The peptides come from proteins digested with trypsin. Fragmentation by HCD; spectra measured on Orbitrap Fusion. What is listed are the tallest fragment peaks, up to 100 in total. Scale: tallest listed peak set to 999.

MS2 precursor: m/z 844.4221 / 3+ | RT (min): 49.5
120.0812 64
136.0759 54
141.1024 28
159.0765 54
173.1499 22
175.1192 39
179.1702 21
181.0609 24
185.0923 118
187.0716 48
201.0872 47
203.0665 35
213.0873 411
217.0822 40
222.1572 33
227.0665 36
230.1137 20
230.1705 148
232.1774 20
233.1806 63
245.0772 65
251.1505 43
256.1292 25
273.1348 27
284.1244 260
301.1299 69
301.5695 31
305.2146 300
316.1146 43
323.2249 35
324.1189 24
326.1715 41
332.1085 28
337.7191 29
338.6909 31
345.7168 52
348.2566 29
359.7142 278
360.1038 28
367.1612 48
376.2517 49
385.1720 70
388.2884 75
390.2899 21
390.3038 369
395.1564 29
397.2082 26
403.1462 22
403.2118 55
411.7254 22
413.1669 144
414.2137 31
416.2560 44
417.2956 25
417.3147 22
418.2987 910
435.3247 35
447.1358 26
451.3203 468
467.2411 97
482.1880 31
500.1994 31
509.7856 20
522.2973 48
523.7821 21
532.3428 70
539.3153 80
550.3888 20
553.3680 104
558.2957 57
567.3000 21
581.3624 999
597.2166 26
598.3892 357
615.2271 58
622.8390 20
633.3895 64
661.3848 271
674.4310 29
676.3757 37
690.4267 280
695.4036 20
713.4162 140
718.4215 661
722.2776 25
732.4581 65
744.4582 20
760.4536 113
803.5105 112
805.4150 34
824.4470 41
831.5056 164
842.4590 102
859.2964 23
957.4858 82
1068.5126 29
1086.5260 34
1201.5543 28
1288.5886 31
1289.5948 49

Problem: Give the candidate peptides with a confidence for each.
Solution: [TMTpro]-IYHLPDAESDEDEDFK[TMTpro] (confidence 0.99)

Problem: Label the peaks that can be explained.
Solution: 451.3203 is y1 +K[TMTpro]; 598.3892 is y2 +F; 713.4162 is y3 +D; 842.4590 is y4 +E; 957.4858 is y5 +D; 1086.5260 is y6 +E; 1201.5543 is y7 +D; 1288.5886 is y8 +S; 418.2987 is b1 +[TMTpro]-I; 581.3624 is b2 +Y; 718.4215 is b3 +H; 359.7142 is b3^2+; 831.5056 is b4 +L; 416.2560 is b4^2+; 522.2973 is b6^2+ +PD; 695.4036 is y3-18; 824.4470 is y4-18; 1068.5126 is y6-18; 390.3038 is a1; 553.3680 is a2; 690.4267 is a3; 803.5105 is a4; 159.0765 is int(DA-28); 185.0923 is int(PD-28); 187.0716 is int(DA); 201.0872 is int(AE); 203.0665 is int(SD); 213.0873 is int(PD); 217.0822 is int(ES); 227.0665 is int(DE-18); 245.0772 is int(DE); 251.1505 is int(HL); 273.1348 is int(YH-28); 284.1244 is int(PDA); 301.1299 is int(YH); 316.1146 is int(DAE); 326.1715 is int(LPD); 332.1085 is int(ESD); 360.1038 is int(DED); 397.2082 is int(LPDA); 403.1462 is int(DAES); 413.1669 is int(PDAE); 414.2137 is int(YHL); 447.1358 is int(SDED); 500.1994 is int(PDAES); 615.2271 is int(PDAESD); 120.0812 is imm. F; 136.0759 is imm. Y; 305.2146 is whole tag

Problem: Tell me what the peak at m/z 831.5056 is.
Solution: At m/z 831.5056 the ion is b4, which denotes the first 4 residues (IYHL), charge 1+.

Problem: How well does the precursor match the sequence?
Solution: Calc. m/z 844.4193, error +3.3 ppm.

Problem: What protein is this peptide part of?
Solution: Septin-2 (Septin2, Q91Y81), residues 210 to 225 (other genes whose proteins hold it: 1).

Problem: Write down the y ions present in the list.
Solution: y1, y2, y3, y4, y5, y6, y7 and y8.